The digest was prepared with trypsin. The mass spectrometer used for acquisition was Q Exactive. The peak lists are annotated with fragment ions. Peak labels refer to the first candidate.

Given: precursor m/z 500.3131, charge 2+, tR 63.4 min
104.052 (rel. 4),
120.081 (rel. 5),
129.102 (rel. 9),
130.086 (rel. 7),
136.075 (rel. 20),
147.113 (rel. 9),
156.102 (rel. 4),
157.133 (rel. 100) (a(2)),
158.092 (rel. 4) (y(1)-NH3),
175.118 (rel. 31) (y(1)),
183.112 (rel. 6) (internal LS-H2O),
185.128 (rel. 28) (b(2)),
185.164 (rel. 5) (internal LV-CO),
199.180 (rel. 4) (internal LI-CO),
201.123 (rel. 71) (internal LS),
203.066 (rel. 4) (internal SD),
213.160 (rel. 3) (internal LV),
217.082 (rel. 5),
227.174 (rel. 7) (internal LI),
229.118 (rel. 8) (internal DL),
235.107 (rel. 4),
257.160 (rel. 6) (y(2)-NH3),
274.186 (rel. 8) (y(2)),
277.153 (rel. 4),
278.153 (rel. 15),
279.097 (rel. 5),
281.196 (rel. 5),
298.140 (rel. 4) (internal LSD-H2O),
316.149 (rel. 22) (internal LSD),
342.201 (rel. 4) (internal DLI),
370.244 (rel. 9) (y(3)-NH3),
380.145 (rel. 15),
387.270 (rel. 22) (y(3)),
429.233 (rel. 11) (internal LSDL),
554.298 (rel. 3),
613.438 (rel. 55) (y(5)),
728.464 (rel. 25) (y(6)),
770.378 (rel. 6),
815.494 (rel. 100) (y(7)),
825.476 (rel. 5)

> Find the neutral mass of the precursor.
The m/z less the proton mass (1.00728), all multiplied by 2, is 998.612 Da.

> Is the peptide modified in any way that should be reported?
No modification to report.

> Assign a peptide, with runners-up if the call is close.
  ALSDLILVR: secure

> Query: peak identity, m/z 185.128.
Peak m/z 185.128 -> b(2): the first 2 residues (AL), charge 1+.

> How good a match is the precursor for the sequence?
The m/z calculates to 500.3135, so the error is -0.8 ppm.

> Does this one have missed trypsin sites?
Missed sites: 0.

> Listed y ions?
y1, y2, y3, y5, y6 and y7.